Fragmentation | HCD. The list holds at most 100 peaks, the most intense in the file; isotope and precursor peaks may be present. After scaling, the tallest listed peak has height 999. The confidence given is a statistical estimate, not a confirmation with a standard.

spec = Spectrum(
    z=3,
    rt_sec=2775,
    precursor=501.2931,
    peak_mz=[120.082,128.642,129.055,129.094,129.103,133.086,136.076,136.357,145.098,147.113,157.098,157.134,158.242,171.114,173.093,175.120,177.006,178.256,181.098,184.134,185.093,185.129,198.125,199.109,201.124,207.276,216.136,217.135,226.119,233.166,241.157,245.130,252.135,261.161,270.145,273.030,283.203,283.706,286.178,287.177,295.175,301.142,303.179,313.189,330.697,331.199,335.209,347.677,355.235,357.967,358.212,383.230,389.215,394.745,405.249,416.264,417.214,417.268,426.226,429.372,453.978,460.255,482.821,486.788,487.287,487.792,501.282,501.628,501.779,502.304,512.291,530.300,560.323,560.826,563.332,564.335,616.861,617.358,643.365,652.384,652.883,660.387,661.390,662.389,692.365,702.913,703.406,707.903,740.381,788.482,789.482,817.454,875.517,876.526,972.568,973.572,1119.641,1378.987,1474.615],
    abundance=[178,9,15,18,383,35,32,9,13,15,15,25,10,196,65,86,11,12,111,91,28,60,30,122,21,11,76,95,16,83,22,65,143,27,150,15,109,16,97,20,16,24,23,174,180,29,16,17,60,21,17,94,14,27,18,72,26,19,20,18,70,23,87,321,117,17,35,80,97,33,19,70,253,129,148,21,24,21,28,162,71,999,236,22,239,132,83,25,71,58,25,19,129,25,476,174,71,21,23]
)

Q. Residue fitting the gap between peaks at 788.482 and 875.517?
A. A residue mass of 87.032, that of serine (S), matches the observed gap of 87.035.

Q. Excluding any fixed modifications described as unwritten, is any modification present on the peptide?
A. No, nothing to report.

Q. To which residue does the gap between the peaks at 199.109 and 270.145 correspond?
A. Between the peaks lies a gap of 71.036, matching alanine (A), for which the residue mass is 71.037.

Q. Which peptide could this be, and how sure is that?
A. PTAIFPSKPFLQR (99%)

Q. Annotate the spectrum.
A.
ion	m/z
imm. F	120.082
int TA-CO	145.098
int PS-CO	157.098
int AI-CO	157.134
a2	171.114
int TA	173.093
y1	175.120
b2-H2O	181.098
int PS	185.093
int AI	185.129
int SK-H2O	198.125
b2	199.109
int SK	216.136
int FP-CO	217.135
int IF-CO	233.166
int FP	245.130
b3-H2O	252.135
int IF	261.161
b3	270.145
int TAI	286.178
y2	303.179
int PSK	313.189
y5(2+)	330.697
y5(2+) 13C	331.199
a4	355.235
int IFP	358.212
b4	383.230
y6(2+)	394.745
y3	416.264
y3 13C	417.268
int FPSK	460.255
y8(2+)	486.788
y8(2+) 13C	487.287
y8(2+) 13C2	487.792
a5	502.304
b5-H2O	512.291
b5	530.300
y9(2+)	560.323
y9(2+) 13C	560.826
y4	563.332
y4 13C	564.335
y10(2+)	616.861
y10(2+) 13C	617.358
y5-NH3	643.365
y11(2+)	652.384
y11(2+) 13C	652.883
y5	660.387
y5 13C	661.390
y5 13C2	662.389
y12(2+)	702.913
y6	788.482
y6 13C	789.482
y7	875.517
y7 13C	876.526
y8	972.568
y8 13C	973.572
y9	1119.641

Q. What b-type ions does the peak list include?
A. b2, b3, b4 and b5.

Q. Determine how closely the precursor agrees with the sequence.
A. theoretical_mz=501.2890; error=+8.1 ppm.

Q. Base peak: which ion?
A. m/z 660.387 = y5; the last 5 residues (PFLQR), charge 1+.